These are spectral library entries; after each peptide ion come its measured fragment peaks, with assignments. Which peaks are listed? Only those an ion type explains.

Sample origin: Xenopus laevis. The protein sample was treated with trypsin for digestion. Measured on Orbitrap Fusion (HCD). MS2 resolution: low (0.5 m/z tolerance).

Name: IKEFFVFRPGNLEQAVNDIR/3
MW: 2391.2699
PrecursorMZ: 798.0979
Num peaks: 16
175.1 71 y1+
242.1 113 b2+
288.2 341 y2+
343.1 38 a3+
353.1 35 b3-H2O+
371.3 63 b3+
403.1 41 y3+
598.2 56 y5-H2O+
760.5 84 y19+++
814.8 65 y14++
864.6 175 y15++
938.1 218 y16++
1011.8 501 y17++
1067.1 117 y18-H2O++
1076.2 999 y18++
1325.7 45 y12+
Certainty: 99%